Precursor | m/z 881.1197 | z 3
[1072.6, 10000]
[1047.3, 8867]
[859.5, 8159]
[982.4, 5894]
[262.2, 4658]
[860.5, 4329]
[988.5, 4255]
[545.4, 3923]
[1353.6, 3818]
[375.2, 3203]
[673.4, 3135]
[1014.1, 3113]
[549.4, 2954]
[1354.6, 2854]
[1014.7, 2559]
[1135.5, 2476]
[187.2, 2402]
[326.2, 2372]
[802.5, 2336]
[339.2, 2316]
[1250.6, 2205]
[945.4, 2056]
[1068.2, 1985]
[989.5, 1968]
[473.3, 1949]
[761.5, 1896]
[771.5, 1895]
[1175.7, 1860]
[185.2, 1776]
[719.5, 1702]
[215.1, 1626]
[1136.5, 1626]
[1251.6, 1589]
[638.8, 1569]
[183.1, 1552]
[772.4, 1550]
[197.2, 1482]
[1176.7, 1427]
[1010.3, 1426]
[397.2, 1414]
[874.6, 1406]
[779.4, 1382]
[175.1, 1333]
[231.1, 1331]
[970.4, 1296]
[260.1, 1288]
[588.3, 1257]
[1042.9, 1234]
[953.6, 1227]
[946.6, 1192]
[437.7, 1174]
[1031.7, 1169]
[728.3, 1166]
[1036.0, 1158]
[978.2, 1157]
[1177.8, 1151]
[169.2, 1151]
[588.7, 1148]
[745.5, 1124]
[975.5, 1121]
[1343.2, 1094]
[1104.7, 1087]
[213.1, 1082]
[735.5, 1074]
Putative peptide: ETPLKPIPVEALCDFEGEQGLISR
Estimated confidence: secure, 99%
PTMs: none; Elemental formula: C117H189N29O38S; Mass error: -3.6 ppm; Share of listed intensity explained: 42%; Bond coverage: 15 of 23; Source protein: Periplakin (PPL, O60437); Location: 396-419; Organism: Homo sapiens; Neutral mass: 2640.337 Da; Stretches of unproven order: E1-T2, P3-I7, P8-E10, G20-L21
Annotated peaks: {"175.1": "y1", "262.2": "y2", "375.2": "y3", "545.4": "y5", "673.4": "y6", "802.5": "y7", "859.5": "y8", "988.5": "y9", "1135.5": "y10", "1250.6": "y11", "1353.6": "y12", "231.1": "b2", "779.4": "b7", "1104.7": "b10", "1175.7": "b11", "213.1": "b2-H2O", "761.5": "b7-H2O", "860.5": "y8 iso1", "989.5": "y9 iso1", "1136.5": "y10 iso1", "1176.7": "b11 iso1", "1251.6": "y11 iso1", "1354.6": "y12 iso1"}

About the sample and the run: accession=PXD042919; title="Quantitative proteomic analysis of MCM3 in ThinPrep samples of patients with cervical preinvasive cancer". Organism of origin: Homo sapiens. Proteins were digested with trypsin. The fragment scans are low resolution (about ±0.5 m/z).